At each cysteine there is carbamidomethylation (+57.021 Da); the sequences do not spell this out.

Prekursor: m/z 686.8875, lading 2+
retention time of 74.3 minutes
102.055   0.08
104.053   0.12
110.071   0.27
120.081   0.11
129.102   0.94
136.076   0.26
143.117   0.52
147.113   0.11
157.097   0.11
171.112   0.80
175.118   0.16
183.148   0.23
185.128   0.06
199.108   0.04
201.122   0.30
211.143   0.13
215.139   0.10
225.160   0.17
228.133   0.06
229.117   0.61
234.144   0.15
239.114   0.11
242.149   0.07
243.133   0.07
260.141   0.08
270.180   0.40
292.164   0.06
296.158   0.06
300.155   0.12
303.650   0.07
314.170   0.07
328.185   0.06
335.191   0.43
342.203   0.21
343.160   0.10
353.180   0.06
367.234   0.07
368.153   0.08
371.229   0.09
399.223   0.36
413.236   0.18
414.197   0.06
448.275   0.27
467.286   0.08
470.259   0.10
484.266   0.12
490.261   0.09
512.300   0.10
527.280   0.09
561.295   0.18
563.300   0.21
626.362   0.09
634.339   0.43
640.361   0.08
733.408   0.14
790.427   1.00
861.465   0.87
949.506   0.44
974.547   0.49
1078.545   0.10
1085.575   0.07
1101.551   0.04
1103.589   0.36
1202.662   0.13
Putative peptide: AVVELAGVADITSK (99%)
PTMs: none
Intensity explained: 74%
Bonds covered: 12 of 13
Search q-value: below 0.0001
Observed mass: 1371.760 Da
Stretches of unproven order: A1-V2
Peak identities:
102.055   0.08 "imm. E"
104.053   0.12 "none"
110.071   0.27 "none"
120.081   0.11 "none"
129.102   0.94 "y(1)-H2O"
136.076   0.26 "none"
143.117   0.52 "a(2)"
147.113   0.11 "y(1)"
157.097   0.11 "int. GV"
171.112   0.80 "b(2)"
175.118   0.16 "none"
183.148   0.23 "none"
185.128   0.06 "int. LA"
199.108   0.04 "none"
201.122   0.30 "int. VE-CO"
211.143   0.13 "none"
215.139   0.10 "int. IT"
225.160   0.17 "none"
228.133   0.06 "int. AGV"
229.117   0.61 "int. VE"
234.144   0.15 "y(2)"
239.114   0.11 "none"
242.149   0.07 "int. LAG"
243.133   0.07 "int. EL"
260.141   0.08 "none"
270.180   0.40 "b(3)"
292.164   0.06 "none"
296.158   0.06 "int. ELA-H2O"
300.155   0.12 "int. ADI"
303.650   0.07 "none"
314.170   0.07 "int. ELA"
328.185   0.06 "int. VVE"
335.191   0.43 "y(3)"
342.203   0.21 "int. VEL"
343.160   0.10 "int. GVAD"
353.180   0.06 "none"
367.234   0.07 "none"
368.153   0.08 "none"
371.229   0.09 "a(4)"
399.223   0.36 "b(4)"
413.236   0.18 "int. VELA"
414.197   0.06 "none"
448.275   0.27 "y(4)"
467.286   0.08 "none"
470.259   0.10 "none"
484.266   0.12 "none"
490.261   0.09 "none"
512.300   0.10 "none"
527.280   0.09 "none"
561.295   0.18 "none"
563.300   0.21 "y(5)"
626.362   0.09 "none"
634.339   0.43 "y(6)"
640.361   0.08 "b(7)"
733.408   0.14 "y(7)"
790.427   1.00 "y(8)"
861.465   0.87 "y(9)"
949.506   0.44 "none"
974.547   0.49 "y(10)"
1078.545   0.10 "none"
1085.575   0.07 "y(11)-H2O"
1101.551   0.04 "none"
1103.589   0.36 "y(11)"
1202.662   0.13 "y(12)"

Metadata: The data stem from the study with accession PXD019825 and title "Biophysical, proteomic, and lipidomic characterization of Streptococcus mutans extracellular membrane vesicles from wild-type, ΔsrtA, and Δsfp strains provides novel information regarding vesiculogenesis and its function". Organism(s): Streptococcus mutans serotype C. Experimental condition: material: cytoplasmic membrane; medium: Terleckyj defined medium; genotype: srtA deletion. Proteins were proteolysed with trypsin. Mass spectrometer: Q Exactive HF.